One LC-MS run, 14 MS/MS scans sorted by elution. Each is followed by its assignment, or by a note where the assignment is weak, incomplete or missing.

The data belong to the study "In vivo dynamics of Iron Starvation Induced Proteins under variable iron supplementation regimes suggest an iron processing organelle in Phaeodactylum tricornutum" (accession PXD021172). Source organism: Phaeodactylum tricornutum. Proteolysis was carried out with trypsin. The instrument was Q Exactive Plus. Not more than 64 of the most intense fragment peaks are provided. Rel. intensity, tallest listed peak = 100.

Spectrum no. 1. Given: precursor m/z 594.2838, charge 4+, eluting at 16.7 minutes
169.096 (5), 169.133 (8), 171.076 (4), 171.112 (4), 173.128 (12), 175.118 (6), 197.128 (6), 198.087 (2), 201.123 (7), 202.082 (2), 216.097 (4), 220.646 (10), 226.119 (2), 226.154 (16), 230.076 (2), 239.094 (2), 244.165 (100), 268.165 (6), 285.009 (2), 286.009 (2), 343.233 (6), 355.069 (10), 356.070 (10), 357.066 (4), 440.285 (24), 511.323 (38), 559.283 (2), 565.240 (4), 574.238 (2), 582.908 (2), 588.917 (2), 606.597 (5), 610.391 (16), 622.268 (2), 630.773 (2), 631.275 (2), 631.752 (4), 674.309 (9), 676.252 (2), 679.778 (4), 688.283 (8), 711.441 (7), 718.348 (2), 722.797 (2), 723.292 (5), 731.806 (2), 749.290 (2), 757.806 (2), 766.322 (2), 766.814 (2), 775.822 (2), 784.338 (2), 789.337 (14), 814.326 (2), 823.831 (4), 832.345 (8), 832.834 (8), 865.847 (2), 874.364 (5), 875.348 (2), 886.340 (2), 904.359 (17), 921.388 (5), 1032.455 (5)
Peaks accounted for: 244.17 (y2 +PK), 343.23 (y3 +V), 440.29 (y4 +P), 220.65 (y4++), 511.32 (y5 +A), 610.39 (y6 +V), 711.44 (y7 +T), 201.12 (b2 +LS), 559.28 (b5 +SRD), 674.31 (b6 +D), 789.34 (b7 +D), 904.36 (b8 +D), 1032.46 (b9 +K), 630.77 (b11++ +NN), 688.28 (b12++ +N[Deamidated]), 731.81 (b13++ +S), 832.35 (b15++ +SN), 588.92 (b16+++ +T), 226.15 (y2-H2O), 565.24 (b10-NH3++), 622.27 (b11-NH3++), 679.78 (b12-NH3++), 722.80 (b13-H2O++), 723.29 (b13-NH3++), 766.32 (b14-H2O++), 766.81 (b14-NH3++), 823.83 (b15-NH3++), 173.13 (a2), 169.10 (internal-AP), 169.13 (internal-PV-CO), 171.11 (internal-VA), 197.13 (internal-PV), 198.09 (internal-NT-H2O), 202.08 (internal-SN), 216.10 (internal-NT), 230.08 (internal-NN[Deamidated]), 268.17 (internal-VAP), 631.28 (b11++ 13C)
Best hit: LSSRDDDDKNNN[Deamidated]SSNTVAPVPK
Conf.: uncertain, 45%
Could also be: LSSRDDDDKN[Deamidated]NNSSNTVAPVPK (outside chance, 30%); LSSRDDDDKNN[Deamidated]NSSNTVAPVPK (outside chance, 15%)

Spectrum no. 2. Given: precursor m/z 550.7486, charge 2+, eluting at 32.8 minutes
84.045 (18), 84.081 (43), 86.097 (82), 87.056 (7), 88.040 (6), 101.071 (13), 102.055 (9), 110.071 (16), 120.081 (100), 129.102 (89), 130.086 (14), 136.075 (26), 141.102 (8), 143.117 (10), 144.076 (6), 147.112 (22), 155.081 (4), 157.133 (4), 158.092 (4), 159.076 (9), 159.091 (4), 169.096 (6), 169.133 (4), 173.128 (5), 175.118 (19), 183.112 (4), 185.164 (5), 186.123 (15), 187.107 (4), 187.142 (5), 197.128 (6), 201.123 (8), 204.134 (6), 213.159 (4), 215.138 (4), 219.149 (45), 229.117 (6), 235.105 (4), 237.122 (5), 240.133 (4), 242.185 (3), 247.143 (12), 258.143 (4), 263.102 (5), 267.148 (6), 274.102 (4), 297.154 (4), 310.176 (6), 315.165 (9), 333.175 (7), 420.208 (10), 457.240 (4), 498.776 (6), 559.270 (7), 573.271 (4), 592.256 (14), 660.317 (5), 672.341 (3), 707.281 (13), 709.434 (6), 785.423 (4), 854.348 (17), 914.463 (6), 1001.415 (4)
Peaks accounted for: 147.11 (y1 +K), 333.18 (y2 +E[Carbamidomethyl]), 420.21 (y3 +S), 592.26 (y5 +GD), 707.28 (y6 +D), 854.35 (y7 +F), 1001.42 (y8 +F), 247.14 (b2 +VF), 129.10 (y1-H2O), 130.09 (y1-NH3), 315.17 (y2-H2O), 219.15 (a2), 84.08 (immonium K-NH3), 88.04 (immonium D), 120.08 (immonium F)
Best hit: VFFDGDSE[Carbamidomethyl]K
Conf.: favoured, 75%
Could also be: other (outside chance, 25%)

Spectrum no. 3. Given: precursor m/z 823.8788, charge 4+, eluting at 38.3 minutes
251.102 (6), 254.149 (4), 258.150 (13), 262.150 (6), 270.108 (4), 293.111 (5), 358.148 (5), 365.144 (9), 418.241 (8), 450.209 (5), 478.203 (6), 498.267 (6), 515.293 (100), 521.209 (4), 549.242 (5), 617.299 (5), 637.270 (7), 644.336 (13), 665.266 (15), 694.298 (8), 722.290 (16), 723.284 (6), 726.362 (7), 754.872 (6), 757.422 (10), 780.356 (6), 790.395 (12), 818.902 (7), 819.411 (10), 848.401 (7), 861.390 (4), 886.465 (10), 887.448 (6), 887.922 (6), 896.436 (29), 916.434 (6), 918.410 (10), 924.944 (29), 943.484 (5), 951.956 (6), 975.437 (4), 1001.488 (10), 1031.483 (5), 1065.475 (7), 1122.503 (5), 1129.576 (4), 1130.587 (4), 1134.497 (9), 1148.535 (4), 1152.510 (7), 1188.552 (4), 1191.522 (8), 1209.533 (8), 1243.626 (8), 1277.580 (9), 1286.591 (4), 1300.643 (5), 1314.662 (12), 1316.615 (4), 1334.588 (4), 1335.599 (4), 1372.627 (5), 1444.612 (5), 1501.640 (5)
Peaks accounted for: 262.15 (y2 +SR), 418.24 (y4 +GV), 515.29 (y5 +P), 258.15 (y5++), 644.34 (y6 +E), 757.42 (y7 +L), 886.47 (y8 +E), 1001.49 (y9 +D), 1129.58 (y10 +K), 1243.63 (y11 +N), 1314.66 (y12 +A), 754.87 (y13++ +H[Carbamidomethyl]), 790.40 (y14++ +A), 818.90 (y15++ +G), 924.94 (y17++ +PD), 365.14 (b3 +SNY), 665.27 (b5 +YH), 861.39 (b7 +PV), 918.41 (b8 +G), 1065.48 (b9 +F), 1152.51 (b10 +S), 1444.61 (b12 +YE), 498.27 (y5-NH3), 916.43 (y17-NH3++), 1134.50 (b10-H2O), 637.27 (a5), 251.10 (internal-SY), 254.15 (internal-PVG), 270.11 (internal-PDG), 293.11 (internal-YE), 1130.59 (y10 13C)
Best hit: SNYYHPVGFSYEPDGAH[Carbamidomethyl]ANKDELEPGVSR
Conf.: uncertain, 60%
Could also be: SNYYHPVGFSYEPD[Carbamidomethyl]GAHANKDELEPGVSR (outside chance, 5%); other (outside chance, 35%)

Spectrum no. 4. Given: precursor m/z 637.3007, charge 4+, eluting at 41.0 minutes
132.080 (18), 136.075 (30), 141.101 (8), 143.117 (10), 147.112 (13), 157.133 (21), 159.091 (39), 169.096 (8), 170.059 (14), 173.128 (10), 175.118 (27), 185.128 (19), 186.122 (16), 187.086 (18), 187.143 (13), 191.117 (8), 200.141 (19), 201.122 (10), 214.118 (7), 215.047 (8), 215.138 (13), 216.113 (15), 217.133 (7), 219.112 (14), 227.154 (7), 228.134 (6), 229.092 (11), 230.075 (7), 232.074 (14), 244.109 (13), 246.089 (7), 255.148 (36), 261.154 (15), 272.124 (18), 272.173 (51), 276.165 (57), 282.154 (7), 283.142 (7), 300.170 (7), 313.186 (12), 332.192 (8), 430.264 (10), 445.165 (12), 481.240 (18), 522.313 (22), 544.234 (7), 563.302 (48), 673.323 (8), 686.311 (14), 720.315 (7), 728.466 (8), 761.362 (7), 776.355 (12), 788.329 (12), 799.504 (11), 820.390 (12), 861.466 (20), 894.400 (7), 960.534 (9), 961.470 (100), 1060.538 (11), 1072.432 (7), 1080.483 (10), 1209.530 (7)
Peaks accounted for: 147.11 (y1 +K), 261.15 (y2 +N), 1072.43 (y9), 788.33 (y13++), 232.07 (b2 +AC[Carbamidomethyl]), 686.31 (b19+++), 136.08 (immonium Y)
Best hit: AC[Carbamidomethyl]VDGVLALAPDKYHTDDDNNNK as its M+1 isotope
Conf.: uncertain, 50%
Could also be: other (uncertain, 50%)

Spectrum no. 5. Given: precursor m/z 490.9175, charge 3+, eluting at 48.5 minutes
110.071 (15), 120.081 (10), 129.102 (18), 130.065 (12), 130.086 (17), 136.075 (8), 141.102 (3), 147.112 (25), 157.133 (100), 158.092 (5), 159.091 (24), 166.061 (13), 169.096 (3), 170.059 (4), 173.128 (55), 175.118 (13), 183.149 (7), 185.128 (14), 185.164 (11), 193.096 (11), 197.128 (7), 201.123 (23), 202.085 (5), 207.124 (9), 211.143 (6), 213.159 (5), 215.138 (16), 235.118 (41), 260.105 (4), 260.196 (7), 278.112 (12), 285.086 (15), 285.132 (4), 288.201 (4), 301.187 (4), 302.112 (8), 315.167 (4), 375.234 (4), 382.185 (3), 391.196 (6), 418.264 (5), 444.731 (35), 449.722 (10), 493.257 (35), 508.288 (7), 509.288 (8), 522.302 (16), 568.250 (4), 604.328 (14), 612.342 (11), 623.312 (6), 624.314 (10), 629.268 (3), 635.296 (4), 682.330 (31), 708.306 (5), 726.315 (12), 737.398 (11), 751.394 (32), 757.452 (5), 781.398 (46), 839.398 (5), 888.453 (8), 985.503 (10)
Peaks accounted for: 147.11 (y1 +K), 260.20 (y2 +I), 418.26 (y4 +SA), 604.33 (y6 +GE), 751.39 (y7 +F), 888.45 (y8 +H), 444.73 (y8++), 985.50 (y9 +P), 493.26 (y9++), 185.13 (b2 +AI), 129.10 (y1-H2O), 130.09 (y1-NH3), 201.12 (y4-NH3++), 635.30 (y11-NH3++), 157.13 (a2), 207.12 (internal-PH-CO), 235.12 (internal-PH), 285.13 (internal-HF), 302.11 (internal-WD), 382.19 (internal-PHF), 568.25 (internal-PHFGE), 110.07 (immonium H), 120.08 (immonium F), 159.09 (immonium W)
Best hit: AIWDPHFGESAIK
Conf.: secure, 99%
Monoisotopic mass: 1469.7303 Da | Share of listed intensity explained: 52%

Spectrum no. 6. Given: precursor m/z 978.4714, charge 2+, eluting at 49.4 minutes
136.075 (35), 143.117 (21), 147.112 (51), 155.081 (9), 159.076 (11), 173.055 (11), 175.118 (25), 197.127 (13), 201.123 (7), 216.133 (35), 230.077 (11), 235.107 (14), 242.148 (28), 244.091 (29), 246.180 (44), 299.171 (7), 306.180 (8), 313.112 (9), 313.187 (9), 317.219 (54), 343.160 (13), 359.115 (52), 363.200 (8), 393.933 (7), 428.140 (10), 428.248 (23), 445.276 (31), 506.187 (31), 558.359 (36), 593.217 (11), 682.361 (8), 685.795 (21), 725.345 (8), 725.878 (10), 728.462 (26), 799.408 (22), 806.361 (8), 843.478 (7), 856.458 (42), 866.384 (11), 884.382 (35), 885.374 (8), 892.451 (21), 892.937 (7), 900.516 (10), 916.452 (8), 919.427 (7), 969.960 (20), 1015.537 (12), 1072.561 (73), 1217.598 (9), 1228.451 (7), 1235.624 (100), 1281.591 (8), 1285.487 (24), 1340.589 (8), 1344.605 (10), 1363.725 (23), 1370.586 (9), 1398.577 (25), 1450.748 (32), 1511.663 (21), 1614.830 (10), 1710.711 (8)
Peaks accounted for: 147.11 (y1 +K), 246.18 (y2 +V), 317.22 (y3 +A), 445.28 (y4 +Q), 558.36 (y5 +L), 728.46 (y7 +GI), 900.52 (y8 +D[Carbamidomethyl]), 1015.54 (y9 +D), 1072.56 (y10 +G), 1235.62 (y11 +Y), 1363.73 (y12 +K), 682.36 (y12++), 1450.75 (y13 +S), 725.88 (y13++), 799.41 (y14++ +F), 892.45 (y16++ +AD), 173.06 (b2 +GD), 244.09 (b3 +A), 359.12 (b4 +D), 506.19 (b5 +F), 593.22 (b6 +S), 884.38 (b8 +KY), 1285.49 (b12), 1398.58 (b13 +I), 1511.66 (b14 +L), 428.25 (y4-NH3), 1217.60 (y11-H2O), 1370.59 (a13), 969.96 (p-NH3++), 216.13 (internal-SK), 230.08 (internal-D[Carbamidomethyl]G), 235.11 (internal-FS), 242.15 (internal-LQ), 299.17 (internal-QAV), 313.19 (internal-LQA), 343.16 (internal-D[Carbamidomethyl]GI), 363.20 (internal-FSK), 136.08 (immonium Y)
Best hit: GDADFSKYGDD[Carbamidomethyl]GILQAVK
Conf.: uncertain, 55%
Could also be: GDADFSKYGD[Carbamidomethyl]DGILQAVK (outside chance, 20%); other (outside chance, 25%)

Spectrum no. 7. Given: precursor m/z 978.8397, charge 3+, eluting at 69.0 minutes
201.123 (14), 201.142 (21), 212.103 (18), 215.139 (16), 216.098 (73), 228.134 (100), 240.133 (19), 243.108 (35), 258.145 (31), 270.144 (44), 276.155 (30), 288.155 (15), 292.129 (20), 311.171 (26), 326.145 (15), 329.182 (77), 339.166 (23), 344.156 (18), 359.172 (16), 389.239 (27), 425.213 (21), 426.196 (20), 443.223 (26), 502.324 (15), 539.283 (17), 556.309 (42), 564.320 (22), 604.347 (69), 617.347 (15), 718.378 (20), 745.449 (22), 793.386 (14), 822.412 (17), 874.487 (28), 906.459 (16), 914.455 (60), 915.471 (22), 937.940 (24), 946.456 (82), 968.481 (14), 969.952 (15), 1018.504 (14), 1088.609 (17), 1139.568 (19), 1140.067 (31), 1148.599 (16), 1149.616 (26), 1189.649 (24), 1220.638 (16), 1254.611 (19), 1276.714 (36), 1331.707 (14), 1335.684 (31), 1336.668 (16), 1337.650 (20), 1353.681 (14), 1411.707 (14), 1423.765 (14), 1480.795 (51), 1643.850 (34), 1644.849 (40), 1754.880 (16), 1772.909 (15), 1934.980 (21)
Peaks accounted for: 276.16 (y2 +EK), 389.24 (y3 +I), 502.32 (y4 +I), 617.35 (y5 +D), 745.45 (y6 +K), 874.49 (y7 +E), 1088.61 (y9 +TI), 1189.65 (y10 +T), 1276.71 (y11 +S), 1423.77 (y12 +F), 1480.80 (y13 +G), 1643.85 (y14 +Y), 1934.98 (y16 +YQ), 1018.50 (y17++ +T), 1139.57 (y19++ +NQ), 228.13 (b2 +NI), 329.18 (b3 +T), 443.22 (b4 +N), 556.31 (b5 +L), 258.15 (y2-H2O), 1754.88 (y15-NH3), 311.17 (b3-H2O), 425.21 (b4-H2O), 426.20 (b4-NH3), 539.28 (b5-NH3), 215.14 (internal-IT), 216.10 (internal-TN), 243.11 (internal-NQ), 292.13 (internal-YQ), 326.15 (internal-NQT-H2O), 344.16 (internal-NQT), 1140.07 (y19++ 13C), 1644.85 (y14 13C)
Best hit: NITNLVNQTYQYGFSTTIEKDIIEK as its M+2 isotope
Conf.: secure, 98%
Monoisotopic mass: 2931.4866 Da | Share of listed intensity explained: 57%

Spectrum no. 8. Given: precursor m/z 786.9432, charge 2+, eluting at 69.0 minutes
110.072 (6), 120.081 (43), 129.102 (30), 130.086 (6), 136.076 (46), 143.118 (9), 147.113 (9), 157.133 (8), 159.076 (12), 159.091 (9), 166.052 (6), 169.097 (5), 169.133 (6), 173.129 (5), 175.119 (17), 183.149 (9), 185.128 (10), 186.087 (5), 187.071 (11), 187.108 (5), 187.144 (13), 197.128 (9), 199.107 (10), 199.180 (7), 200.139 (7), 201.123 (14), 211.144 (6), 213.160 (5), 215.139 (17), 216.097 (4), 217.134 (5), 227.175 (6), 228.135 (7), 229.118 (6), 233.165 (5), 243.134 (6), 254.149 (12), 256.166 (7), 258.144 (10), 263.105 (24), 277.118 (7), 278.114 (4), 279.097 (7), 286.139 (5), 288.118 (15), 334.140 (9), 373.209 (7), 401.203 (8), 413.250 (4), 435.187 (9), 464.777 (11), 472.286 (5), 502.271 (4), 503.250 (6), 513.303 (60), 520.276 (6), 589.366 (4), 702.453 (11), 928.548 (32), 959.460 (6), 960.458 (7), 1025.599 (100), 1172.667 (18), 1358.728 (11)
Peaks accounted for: 175.12 (y1 +R), 589.37 (y5), 702.45 (y6 +L), 928.55 (y8 +PE), 464.78 (y8++), 1025.60 (y9 +P), 513.30 (y9++), 1172.67 (y10 +F), 1358.73 (y12 +GE), 215.14 (b2 +LT), 401.20 (b4 +GE), 197.13 (b2-H2O), 254.15 (b3-H2O), 187.14 (a2), 373.21 (a4), 159.08 (internal-TG), 173.13 (internal-LS-CO), 187.07 (internal-GE), 199.18 (internal-LL-CO), 201.12 (internal-LS), 227.18 (internal-LL), 243.13 (internal-EL), 277.12 (internal-EF), 288.12 (internal-TGE), 334.14 (internal-GEF), 435.19 (internal-TGEF), 120.08 (immonium F)
Best hit: LTGEFPPELTLLSR
Conf.: probable, 90%
Monoisotopic mass: 1571.8559 Da | Share of listed intensity explained: 60%

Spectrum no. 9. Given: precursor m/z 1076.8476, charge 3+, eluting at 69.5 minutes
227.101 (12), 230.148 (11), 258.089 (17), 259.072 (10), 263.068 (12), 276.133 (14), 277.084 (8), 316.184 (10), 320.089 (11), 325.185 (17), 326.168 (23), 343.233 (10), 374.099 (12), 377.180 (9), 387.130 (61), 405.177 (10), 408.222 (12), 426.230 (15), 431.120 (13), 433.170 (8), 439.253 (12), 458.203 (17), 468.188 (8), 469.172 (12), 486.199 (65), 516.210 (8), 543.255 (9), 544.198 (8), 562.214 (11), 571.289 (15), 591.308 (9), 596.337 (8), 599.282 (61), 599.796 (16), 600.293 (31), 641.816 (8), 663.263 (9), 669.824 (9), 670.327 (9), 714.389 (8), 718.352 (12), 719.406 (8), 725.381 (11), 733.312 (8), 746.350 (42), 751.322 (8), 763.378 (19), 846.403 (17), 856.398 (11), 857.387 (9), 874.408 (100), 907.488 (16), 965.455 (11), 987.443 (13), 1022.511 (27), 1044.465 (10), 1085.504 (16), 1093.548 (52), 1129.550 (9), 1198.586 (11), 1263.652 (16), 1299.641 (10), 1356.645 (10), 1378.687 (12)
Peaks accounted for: 965.46 (y17++), 258.09 (b2 +C[Carbamidomethyl]P), 387.13 (b3 +E), 486.20 (b4 +V), 599.28 (b5 +L), 746.35 (b6 +F), 874.41 (b7 +Q), 1085.50 (b9 +PN), 1198.59 (b10 +L), 1299.64 (b11 +T), 1356.65 (b12 +G), 230.15 (y2-CH4SO), 343.23 (y3-CH4SO), 719.41 (y6-CH4SO), 907.49 (y8-CH4SO), 1263.65 (y11-CH4SO), 468.19 (b4-H2O), 856.40 (b7-H2O), 857.39 (b7-NH3), 458.20 (a4), 571.29 (a5), 718.35 (a6), 227.10 (internal-PE), 276.13 (internal-FQ), 325.19 (internal-PNL), 326.17 (internal-PEV), 377.18 (internal-TFQ), 426.23 (internal-PNLT), 439.25 (internal-PEVL), 596.34 (internal-PNLTGL)
Best hit: C[Carbamidomethyl]PEVLFQPNLTGLEMDGIAD[Carbamidomethyl]STFQTIM[Oxidation]K
Conf.: outside chance, 15%
Could also be: C[Carbamidomethyl]PEVLFQPNLTGLEM[Oxidation]D[Carbamidomethyl]GIADSTFQTIMK (outside chance, 10%); C[Carbamidomethyl]PEVLFQPNLTGLE[Carbamidomethyl]M[Oxidation]DGIADSTFQTIMK (outside chance, 10%); other (favoured, 65%)

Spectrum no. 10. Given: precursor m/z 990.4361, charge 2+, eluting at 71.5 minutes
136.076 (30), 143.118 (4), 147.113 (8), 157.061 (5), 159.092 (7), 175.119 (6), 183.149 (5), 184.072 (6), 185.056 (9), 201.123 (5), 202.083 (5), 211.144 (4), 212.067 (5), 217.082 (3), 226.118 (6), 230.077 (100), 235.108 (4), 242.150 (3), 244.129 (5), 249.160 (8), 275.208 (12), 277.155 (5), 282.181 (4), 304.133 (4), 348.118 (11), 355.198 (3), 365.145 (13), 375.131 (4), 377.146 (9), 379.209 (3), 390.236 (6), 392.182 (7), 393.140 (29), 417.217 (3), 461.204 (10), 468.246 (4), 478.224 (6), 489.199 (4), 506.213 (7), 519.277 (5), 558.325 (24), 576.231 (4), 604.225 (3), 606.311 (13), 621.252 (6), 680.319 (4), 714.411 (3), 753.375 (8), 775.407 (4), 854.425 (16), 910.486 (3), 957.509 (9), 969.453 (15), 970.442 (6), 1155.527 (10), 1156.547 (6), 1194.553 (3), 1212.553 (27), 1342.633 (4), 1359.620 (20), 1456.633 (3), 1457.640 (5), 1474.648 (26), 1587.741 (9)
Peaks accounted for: 147.11 (y1 +K), 275.21 (y2 +K), 390.24 (y3 +D), 519.28 (y4 +E), 606.31 (y5 +S), 753.38 (y6 +F), 854.43 (y7 +T), 969.45 (y8 +D), 1155.53 (y9 +W), 1212.55 (y10 +G), 1359.62 (y11 +F), 680.32 (y11++), 1474.65 (y12 +D), 1587.74 (y13 +L), 230.08 (b2 +NN[Deamidated]), 393.14 (b3 +Y), 621.25 (b5 +LD), 1194.55 (y10-H2O), 1456.63 (y12-H2O), 212.07 (b2-H2O), 375.13 (b3-H2O), 489.20 (b4-NH3), 604.23 (b5-NH3), 202.08 (a2), 365.15 (a3), 217.08 (internal-DT), 235.11 (internal-FS), 244.13 (internal-DK), 249.16 (internal-YL-CO), 277.16 (internal-YL), 392.18 (internal-N[Deamidated]YL), 136.08 (immonium Y), 159.09 (immonium W), 1457.64 (y12-H2O 13C)
Best hit: NN[Deamidated]YLDFGWDTFSEDKK
Conf.: probable, 90%
Could also be: N[Deamidated]NYLDFGWDTFSEDKK (outside chance, 10%)
Monoisotopic mass: 1978.8585 Da | Share of listed intensity explained: 70%

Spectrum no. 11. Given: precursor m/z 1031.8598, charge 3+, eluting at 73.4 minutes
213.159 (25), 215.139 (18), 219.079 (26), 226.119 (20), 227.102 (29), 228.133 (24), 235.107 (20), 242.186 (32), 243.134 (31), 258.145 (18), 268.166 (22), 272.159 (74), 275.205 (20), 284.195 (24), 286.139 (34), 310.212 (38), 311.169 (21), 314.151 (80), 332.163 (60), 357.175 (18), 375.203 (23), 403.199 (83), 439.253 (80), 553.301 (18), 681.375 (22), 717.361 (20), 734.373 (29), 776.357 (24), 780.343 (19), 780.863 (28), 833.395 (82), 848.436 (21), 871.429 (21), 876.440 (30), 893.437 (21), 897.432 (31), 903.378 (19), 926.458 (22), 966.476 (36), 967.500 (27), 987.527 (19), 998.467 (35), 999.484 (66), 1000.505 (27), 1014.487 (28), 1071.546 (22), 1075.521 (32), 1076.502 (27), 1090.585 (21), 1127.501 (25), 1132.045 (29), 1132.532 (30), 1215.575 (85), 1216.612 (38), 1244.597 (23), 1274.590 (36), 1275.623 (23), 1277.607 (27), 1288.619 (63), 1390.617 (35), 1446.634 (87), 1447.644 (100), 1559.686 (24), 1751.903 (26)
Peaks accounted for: 275.21 (y2 +KK), 734.37 (y6), 897.43 (y7 +Y), 998.47 (y8 +T), 1127.50 (y9 +E), 1274.59 (y10 +F), 1446.63 (y12 +GD), 1132.05 (y19++), 1288.62 (y22++ +AEI), 219.08 (b2 +MS), 332.16 (b3 +L), 403.20 (b4 +A), 1244.60 (y21-NH3++), 314.15 (b3-H2O), 375.20 (a4), 272.16 (internal-SLA), 286.14 (internal-IGD), 1447.64 (y12 13C)
Best hit: MSLAIAEILKQ[Deamidated]EGFIGDFETYSENEKK as its M+2 isotope
Conf.: uncertain, 60%
Could also be: MSLAIAEILKQEGFIGDFETYSENEKK as its M+3 isotope (outside chance, 30%)

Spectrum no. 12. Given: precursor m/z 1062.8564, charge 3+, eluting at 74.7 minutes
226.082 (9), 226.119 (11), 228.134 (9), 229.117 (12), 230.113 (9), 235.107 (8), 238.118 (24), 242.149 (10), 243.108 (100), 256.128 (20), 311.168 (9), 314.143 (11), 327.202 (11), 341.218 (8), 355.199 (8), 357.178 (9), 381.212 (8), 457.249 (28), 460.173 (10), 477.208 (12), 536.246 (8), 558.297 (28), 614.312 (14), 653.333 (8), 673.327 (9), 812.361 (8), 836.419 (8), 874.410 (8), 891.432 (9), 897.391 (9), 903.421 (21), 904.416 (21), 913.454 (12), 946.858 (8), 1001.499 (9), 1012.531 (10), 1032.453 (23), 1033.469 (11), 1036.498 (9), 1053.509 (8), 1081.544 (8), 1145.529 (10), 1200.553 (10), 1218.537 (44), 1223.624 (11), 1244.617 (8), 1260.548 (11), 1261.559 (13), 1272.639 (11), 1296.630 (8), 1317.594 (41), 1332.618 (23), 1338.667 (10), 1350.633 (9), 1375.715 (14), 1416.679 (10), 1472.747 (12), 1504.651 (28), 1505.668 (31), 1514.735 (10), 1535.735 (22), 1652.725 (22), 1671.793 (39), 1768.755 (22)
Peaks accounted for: 457.25 (y4), 558.30 (y5 +T), 673.33 (y6 +D), 903.42 (y8 +TE), 1032.45 (y9 +E), 1218.54 (y10 +W), 1317.59 (y11 +V), 1416.68 (y12 +V), 1671.79 (y15 +PGT), 614.31 (b6), 913.45 (b9 +ALD), 1012.53 (b10 +V), 238.12 (internal-PGT-H2O), 256.13 (internal-PGT), 355.20 (internal-PGTV)
Best hit: DADKLAALDVC[Carbamidomethyl]VLEPGTVVWETEDTPGQR as its M+2 isotope
Conf.: probable, 90%
Monoisotopic mass: 3183.5394 Da | Share of listed intensity explained: 33%

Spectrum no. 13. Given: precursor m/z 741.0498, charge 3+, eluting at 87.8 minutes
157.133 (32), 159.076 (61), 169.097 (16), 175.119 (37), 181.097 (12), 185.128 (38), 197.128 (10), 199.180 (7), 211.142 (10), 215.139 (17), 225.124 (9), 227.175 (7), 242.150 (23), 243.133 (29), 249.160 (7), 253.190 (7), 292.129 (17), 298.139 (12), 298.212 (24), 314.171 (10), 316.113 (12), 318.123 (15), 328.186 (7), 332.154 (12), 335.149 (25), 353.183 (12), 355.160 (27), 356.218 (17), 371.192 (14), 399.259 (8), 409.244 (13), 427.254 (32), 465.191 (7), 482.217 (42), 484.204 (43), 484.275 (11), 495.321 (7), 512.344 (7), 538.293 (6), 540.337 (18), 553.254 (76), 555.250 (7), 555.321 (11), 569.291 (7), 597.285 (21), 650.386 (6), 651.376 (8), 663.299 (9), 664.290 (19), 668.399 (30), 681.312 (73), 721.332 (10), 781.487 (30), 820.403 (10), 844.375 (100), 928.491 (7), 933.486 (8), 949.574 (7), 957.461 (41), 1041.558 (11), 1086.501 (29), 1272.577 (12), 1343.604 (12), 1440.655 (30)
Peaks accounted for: 175.12 (y1 +R), 335.15 (y2 +C[Carbamidomethyl]), 482.22 (y3 +F), 553.25 (y4 +A), 681.31 (y5 +Q), 844.38 (y6 +Y), 957.46 (y7 +L), 1086.50 (y8 +E), 1272.58 (y9 +E[Carbamidomethyl]), 1343.60 (y10 +A), 1440.66 (y11 +P), 185.13 (b2 +AL), 298.21 (b3 +L), 427.25 (b4 +E), 540.34 (b5 +L), 668.40 (b6 +Q), 781.49 (b7 +L), 949.57 (b9 +PA), 318.12 (y2-NH3), 465.19 (y3-NH3), 664.29 (y5-NH3), 663.30 (y10-H2O++), 409.24 (b4-H2O), 650.39 (b6-H2O), 651.38 (b6-NH3), 157.13 (a2), 399.26 (a4), 512.34 (a5), 169.10 (internal-PA), 199.18 (internal-LL-CO), 211.14 (internal-LP), 215.14 (internal-LE-CO), 225.12 (internal-LE-H2O), 227.18 (internal-LL), 242.15 (internal-LQ), 243.13 (internal-LE), 292.13 (internal-YQ), 316.11 (internal-E[Carbamidomethyl]E), 353.18 (internal-ELQ-H2O), 355.16 (internal-PAE[Carbamidomethyl]), 356.22 (internal-LLE), 371.19 (internal-ELQ), 484.20 (internal-PAE[Carbamidomethyl]E), 484.28 (internal-LELQ), 597.29 (internal-PAE[Carbamidomethyl]EL)
Best hit: ALLELQLPAE[Carbamidomethyl]ELYQAFC[Carbamidomethyl]R
Conf.: favoured, 75%
Could also be: other (outside chance, 25%)

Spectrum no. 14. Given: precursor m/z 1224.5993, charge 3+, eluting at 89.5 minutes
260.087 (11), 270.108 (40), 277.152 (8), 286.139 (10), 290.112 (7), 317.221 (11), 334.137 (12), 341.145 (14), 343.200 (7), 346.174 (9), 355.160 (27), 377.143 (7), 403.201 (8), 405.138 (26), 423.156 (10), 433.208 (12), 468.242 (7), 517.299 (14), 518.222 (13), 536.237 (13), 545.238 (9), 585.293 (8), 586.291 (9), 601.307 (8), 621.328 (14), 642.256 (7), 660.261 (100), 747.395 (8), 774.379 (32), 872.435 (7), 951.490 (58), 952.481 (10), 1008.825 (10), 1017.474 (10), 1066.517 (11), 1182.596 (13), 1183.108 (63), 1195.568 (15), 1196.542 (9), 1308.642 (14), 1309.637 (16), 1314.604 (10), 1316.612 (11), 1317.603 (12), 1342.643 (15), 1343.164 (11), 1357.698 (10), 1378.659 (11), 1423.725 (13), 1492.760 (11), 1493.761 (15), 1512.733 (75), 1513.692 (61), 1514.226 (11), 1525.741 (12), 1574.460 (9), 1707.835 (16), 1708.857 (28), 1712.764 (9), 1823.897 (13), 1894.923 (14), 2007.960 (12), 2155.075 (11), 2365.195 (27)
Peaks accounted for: 517.30 (y4), 951.49 (y7 +YRD), 1066.52 (y8 +D), 1195.57 (y9 +E), 1308.64 (y10 +L), 1492.76 (y12 +AL), 1707.84 (y14 +SQ), 1182.60 (y20++), 468.24 (b5-H2O), 1309.64 (y10 13C), 1493.76 (y12 13C)
Best hit: LLDGSYPGDAGFDPLFLADSQALLEDYRDAE[Carbamidomethyl]IK
Conf.: outside chance, 25%
Could also be: LLDGSYPGDAGFDPLFLADSQALLEDYRDAEIK[Carbamidomethyl] (outside chance, 5%); other (favoured, 70%)